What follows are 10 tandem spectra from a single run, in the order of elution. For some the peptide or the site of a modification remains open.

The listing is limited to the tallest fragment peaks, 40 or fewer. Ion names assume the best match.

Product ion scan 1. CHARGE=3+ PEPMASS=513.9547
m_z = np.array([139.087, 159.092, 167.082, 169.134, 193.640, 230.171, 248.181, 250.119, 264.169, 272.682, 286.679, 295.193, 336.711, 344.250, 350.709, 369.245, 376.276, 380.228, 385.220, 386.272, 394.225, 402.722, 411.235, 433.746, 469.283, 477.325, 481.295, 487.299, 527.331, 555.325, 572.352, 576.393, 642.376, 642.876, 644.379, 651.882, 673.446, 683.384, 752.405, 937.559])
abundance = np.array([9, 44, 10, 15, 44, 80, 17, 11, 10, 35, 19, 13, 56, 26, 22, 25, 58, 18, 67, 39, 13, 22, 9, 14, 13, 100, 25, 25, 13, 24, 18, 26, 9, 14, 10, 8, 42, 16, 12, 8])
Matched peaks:
- 159.09: imm. W
- 193.64: b1^2
- 230.17: intact tag
- 286.68: b2^2
- 350.71: b3^2
- 376.28: y1
- 385.22: b4-H3PO4^2
- 386.27: b1
- 433.75: b5-H3PO4^2
- 477.33: y2
- 481.30: prec-H3PO4^3
- 555.33: b2-NH3
- 572.35: b2
- 576.39: y3
- 673.45: y4
- 683.38: b3-NH3
Candidate: (+229.16)-RWQS(+79.97)PVTK(+229.16) (almost certain)
Calculated monoisotopic mass: 1538.8376 Da | Bond coverage: 7 of 7

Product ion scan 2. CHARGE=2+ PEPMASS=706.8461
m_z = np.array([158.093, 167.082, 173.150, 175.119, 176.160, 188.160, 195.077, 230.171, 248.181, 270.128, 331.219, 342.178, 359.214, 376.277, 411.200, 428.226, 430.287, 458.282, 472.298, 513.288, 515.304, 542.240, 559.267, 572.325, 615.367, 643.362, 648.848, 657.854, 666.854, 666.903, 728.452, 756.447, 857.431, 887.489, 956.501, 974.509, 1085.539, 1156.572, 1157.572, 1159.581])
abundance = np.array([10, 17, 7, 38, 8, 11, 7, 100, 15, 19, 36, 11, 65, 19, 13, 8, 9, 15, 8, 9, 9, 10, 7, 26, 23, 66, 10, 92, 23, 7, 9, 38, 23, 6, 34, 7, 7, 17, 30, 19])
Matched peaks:
- 158.09: y1-NH3
- 175.12: y1
- 230.17: intact tag
- 331.22: a1
- 359.21: b1
- 428.23: y4-H3PO4
- 430.29: a2
- 458.28: b2
- 515.30: b3
- 559.27: y5-H3PO4
- 572.33: b4
- 615.37: a5
- 643.36: b5
- 657.85: prec-H3PO4^2
- 728.45: a6
- 756.45: b6
- 857.43: y9-H3PO4
- 887.49: b7
- 956.50: b8-H2O
Candidate: (+229.16)-EVGGALMSPS(+79.97)R (about even); alternatively (+229.16)-EVGGALMS(+79.97)PSR (about even)
Too few site-determining ions to place the modification firmly.

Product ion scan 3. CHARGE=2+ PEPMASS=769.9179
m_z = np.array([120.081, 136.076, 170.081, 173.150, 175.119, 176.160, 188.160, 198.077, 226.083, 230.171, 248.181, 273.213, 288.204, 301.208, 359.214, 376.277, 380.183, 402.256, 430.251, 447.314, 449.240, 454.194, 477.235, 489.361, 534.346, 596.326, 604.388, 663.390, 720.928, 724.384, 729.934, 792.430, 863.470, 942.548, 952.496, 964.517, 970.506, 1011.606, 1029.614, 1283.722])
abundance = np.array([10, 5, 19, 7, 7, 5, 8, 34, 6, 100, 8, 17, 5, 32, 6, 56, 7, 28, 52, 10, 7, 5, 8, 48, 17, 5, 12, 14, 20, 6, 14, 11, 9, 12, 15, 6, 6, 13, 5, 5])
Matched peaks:
- 230.17: intact tag
- 273.21: a1
- 301.21: b1
- 376.28: y1
- 402.26: a2
- 430.25: b2
- 489.36: y2
- 596.33: b4-H3PO4
- 604.39: y3
- 720.93: prec-H3PO4^2
- 724.38: b5-H3PO4
- 952.50: b7-H3PO4
- 1011.61: y7-H3PO4
Candidate: (+229.16)-AEPS(+79.97)QLDIK(+229.16) (almost certain)
Calculated monoisotopic mass: 1537.8159 Da | Bond coverage: 5 of 8

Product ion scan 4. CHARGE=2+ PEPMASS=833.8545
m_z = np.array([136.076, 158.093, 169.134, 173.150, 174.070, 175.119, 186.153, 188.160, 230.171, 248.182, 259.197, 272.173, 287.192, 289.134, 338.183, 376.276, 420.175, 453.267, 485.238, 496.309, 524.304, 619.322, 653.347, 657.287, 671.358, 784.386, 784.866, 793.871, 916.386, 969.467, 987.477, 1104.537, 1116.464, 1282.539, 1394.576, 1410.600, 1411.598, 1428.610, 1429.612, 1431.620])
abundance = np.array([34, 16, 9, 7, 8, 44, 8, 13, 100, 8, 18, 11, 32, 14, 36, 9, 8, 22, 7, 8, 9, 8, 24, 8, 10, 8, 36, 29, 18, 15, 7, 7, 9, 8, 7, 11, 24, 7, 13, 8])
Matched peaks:
- 136.08: imm. Y
- 158.09: y1-NH3
- 175.12: y1
- 230.17: intact tag
- 259.20: a1
- 287.19: b1
- 289.13: y2-NH3
- 420.18: y3-NH3
- 453.27: b3-H3PO4
- 524.30: b4-H3PO4
- 653.35: b5-H3PO4
- 657.29: y5
- 784.39: b6-H3PO4
- 784.87: prec-H3PO4^2
- 916.39: y7
- 969.47: b8-H3PO4
- 1116.46: y9
- 1282.54: y11-H3PO4
Candidate: (+229.16)-GPS(+79.97)AEMQGYMMR (almost certain)
Calculated monoisotopic mass: 1665.6917 Da | Bond coverage: 5 of 11

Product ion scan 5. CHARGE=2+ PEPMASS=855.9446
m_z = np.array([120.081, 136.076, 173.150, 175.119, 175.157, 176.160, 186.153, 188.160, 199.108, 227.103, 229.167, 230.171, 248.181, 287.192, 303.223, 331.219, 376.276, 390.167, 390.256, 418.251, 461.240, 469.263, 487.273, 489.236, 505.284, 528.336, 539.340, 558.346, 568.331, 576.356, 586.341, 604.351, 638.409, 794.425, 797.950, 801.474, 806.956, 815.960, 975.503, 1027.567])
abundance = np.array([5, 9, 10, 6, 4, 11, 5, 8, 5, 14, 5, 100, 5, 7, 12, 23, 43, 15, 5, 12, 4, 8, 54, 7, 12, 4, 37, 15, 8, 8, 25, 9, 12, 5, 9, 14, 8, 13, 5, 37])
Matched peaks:
- 136.08: imm. Y
- 199.11: internal PE-CO
- 227.10: internal PE
- 230.17: intact tag
- 303.22: a1
- 331.22: b1
- 376.28: y1
- 390.17: internal PEY
- 390.26: a2
- 418.25: b2
- 487.27: b3-H3PO4
- 489.24: internal VPEY
- 505.28: y6-H2O^2
- 539.34: y2
- 586.34: b4-H3PO4
- 638.41: y3
- 801.47: y4
- 806.96: prec-H3PO4^2
- 975.50: b7-H3PO4
- 1027.57: y6
Candidate: (+229.16)-TSS(+79.97)VPEYVYK(+229.16) (highly likely)
Calculated monoisotopic mass: 1709.8683 Da | Bond coverage: 7 of 9

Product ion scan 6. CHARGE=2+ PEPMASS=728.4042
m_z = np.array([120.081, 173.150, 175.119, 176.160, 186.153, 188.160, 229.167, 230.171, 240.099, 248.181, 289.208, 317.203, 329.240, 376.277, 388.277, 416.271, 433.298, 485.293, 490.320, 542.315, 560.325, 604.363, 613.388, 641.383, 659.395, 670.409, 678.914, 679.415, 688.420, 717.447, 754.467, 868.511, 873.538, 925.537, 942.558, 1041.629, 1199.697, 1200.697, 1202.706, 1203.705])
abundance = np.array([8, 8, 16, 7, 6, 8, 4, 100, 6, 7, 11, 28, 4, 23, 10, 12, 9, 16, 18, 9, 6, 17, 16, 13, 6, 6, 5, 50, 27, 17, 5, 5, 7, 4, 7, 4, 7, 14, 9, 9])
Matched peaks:
- 230.17: intact tag
- 289.21: a1
- 317.20: b1
- 376.28: y1
- 388.28: a2
- 416.27: b2
- 433.30: y2
- 485.29: b3-H3PO4
- 490.32: y3
- 542.32: b4-H3PO4
- 604.36: y4
- 641.38: b5-H3PO4
- 679.42: prec-H3PO4^2
- 717.45: y5
- 754.47: b6-H3PO4
- 868.51: b7-H3PO4
- 873.54: y7
- 925.54: b8-H3PO4
- 942.56: y8-H3PO4
- 1041.63: y9-H3PO4
Candidate: (+229.16)-SVS(+79.97)GVLNGGK(+229.16) (almost certain)
Calculated monoisotopic mass: 1454.7900 Da | Bond coverage: 8 of 9

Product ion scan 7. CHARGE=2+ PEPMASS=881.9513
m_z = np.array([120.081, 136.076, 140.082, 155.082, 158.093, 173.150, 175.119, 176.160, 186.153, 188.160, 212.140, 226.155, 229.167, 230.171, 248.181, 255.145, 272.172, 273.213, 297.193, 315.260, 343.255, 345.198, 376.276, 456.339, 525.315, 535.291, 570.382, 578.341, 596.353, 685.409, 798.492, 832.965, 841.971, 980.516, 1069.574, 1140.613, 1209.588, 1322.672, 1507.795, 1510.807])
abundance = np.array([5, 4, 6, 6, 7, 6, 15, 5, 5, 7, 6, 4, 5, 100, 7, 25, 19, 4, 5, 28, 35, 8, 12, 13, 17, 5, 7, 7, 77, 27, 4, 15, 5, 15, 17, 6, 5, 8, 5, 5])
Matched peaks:
- 155.08: internal PG
- 158.09: y1-NH3
- 175.12: y1
- 230.17: intact tag
- 255.15: y2-NH3
- 272.17: y2
- 315.26: a1
- 343.26: b1
- 456.34: b2
- 525.32: y5
- 570.38: b3
- 596.35: y6
- 685.41: b4
- 798.49: b5
- 832.97: prec-H3PO4^2
- 980.52: y10-H3PO4
- 1069.57: b8-H3PO4
- 1140.61: b9-H3PO4
- 1209.59: y12-H3PO4
- 1322.67: y13-H3PO4
Candidate: (+229.16)-ILNDLSS(+79.97)DAPGVPR (about even); alternatively (+229.16)-ILNDLS(+79.97)SDAPGVPR (about even)
Too few site-determining ions to place the modification firmly.

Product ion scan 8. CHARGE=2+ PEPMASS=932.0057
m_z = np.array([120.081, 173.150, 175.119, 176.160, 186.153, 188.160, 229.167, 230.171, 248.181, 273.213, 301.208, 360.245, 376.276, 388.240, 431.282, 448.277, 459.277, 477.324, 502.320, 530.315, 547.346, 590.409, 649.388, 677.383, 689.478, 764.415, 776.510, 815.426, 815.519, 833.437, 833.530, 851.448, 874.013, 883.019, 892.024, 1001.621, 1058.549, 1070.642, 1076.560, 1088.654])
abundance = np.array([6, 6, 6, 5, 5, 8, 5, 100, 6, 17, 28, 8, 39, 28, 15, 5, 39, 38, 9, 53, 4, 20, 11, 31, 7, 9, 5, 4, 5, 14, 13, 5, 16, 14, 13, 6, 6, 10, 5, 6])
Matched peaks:
- 120.08: imm. F
- 230.17: intact tag
- 273.21: a1
- 301.21: b1
- 360.25: a2
- 376.28: y1
- 388.24: b2
- 431.28: a3
- 459.28: b3
- 477.32: y2
- 502.32: a4
- 530.32: b4
- 590.41: y3
- 649.39: a5
- 677.38: b5
- 689.48: y4
- 764.42: b6
- 776.51: y5
- 815.52: y6-H2O
- 833.44: b7-H3PO4
- 833.53: y6
- 883.02: prec-H3PO4^2
- 1001.62: y8-H3PO4
- 1076.56: b10-H3PO4
- 1088.65: y9-H3PO4
Candidate: (+229.16)-ASAAFSS(+79.97)VGSVITK(+229.16) (highly likely)
Calculated monoisotopic mass: 1861.9956 Da | Bond coverage: 12 of 13

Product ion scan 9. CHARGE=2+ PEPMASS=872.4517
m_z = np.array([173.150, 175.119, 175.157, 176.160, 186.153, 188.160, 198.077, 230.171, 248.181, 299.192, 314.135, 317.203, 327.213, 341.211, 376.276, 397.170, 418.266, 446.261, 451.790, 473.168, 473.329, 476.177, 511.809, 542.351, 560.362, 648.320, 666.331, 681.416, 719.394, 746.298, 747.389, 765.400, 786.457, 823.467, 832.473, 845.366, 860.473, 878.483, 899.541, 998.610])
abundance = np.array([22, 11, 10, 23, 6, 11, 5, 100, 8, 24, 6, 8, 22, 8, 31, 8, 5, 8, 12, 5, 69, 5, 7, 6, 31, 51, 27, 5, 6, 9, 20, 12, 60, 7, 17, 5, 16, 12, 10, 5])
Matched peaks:
- 230.17: intact tag
- 314.14: internal PES
- 376.28: y1
- 397.17: b1
- 446.26: b2-H3PO4
- 473.33: y2
- 542.35: y3-H2O
- 560.36: y3
- 648.32: b4-H3PO4
- 746.30: b4
- 747.39: b5-H3PO4
- 786.46: y5
- 823.47: prec-H3PO4^2
- 845.37: b5
- 860.47: b6-H3PO4
- 899.54: y6
- 998.61: y7
Candidate: (+229.16)-S(+79.97)FSDVLPESPK(+229.16) (highly likely); alternatively (+229.16)-SFS(+79.97)DVLPESPK(+229.16) (less likely)
Too few site-determining ions to place the modification firmly.
Calculated monoisotopic mass: 1742.8898 Da | Bond coverage: 7 of 10

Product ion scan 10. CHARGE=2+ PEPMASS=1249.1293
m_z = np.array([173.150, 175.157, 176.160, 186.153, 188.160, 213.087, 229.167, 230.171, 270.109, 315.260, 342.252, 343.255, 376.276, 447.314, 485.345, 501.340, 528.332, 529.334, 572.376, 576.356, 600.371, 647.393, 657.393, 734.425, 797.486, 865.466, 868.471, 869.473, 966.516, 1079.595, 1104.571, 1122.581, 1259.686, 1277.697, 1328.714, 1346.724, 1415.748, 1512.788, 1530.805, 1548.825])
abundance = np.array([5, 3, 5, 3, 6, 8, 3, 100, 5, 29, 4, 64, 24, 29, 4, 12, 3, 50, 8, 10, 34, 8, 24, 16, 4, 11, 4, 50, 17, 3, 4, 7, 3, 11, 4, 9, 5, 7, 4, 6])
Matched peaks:
- 213.09: internal PD
- 230.17: intact tag
- 270.11: internal GPD
- 315.26: a1
- 343.26: b1
- 376.28: y1
- 447.31: y2
- 501.34: a2
- 529.33: b2
- 572.38: a3
- 576.36: y3
- 600.37: b3
- 647.39: y4
- 657.39: b4
- 734.43: y5
- 865.47: y6
- 869.47: b6
- 1079.60: y8
- 1122.58: b9-H3PO4
- 1259.69: y10-H2O
- 1277.70: y10
- 1346.72: y11-H3PO4
- 1530.81: y13-H3PO4
Candidate: (+229.16)-LWAGPDPSS(+79.97)PTLTMSAEAK(+229.16) (highly likely)
Calculated monoisotopic mass: 2496.2377 Da | Bond coverage: 13 of 18

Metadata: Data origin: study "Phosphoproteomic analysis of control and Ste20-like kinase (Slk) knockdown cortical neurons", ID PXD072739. The sample was obtained from Mus musculus. The study asks which phosphorylation sites in mouse cortical neurons depend on the kinase SLK. Cultured neurons were transduced with control or shRNA against Slk lentivirus (5 replicates each), TMT10plex-labelled, combined, phospho-enriched and fractionated, so each run holds all conditions mixed. Neurons lysed in SDS buffer with phosphatase inhibitors, lyophilized, trypsin digested, TMT10plex labelled, pooled, phosphopeptide enriched, fractionated by hydrophilic ion chromatography, analysed by nano LC-MS/MS on a Q Exactive. Sample conditions: material: cultured cortical neurons; time: 14-15 days in vitro; medium: Basal Medium Eagle with B-27, FBS, glucose, L-glutamine; extract: phosphopeptide enrichment; mixed conditions: control vector (channels 126-128C) and Slk knockdown shRNA (channels 129N-131). The protease used was trypsin. The measurements used Q Exactive as the mass spectrometer and HCD for fragmentation.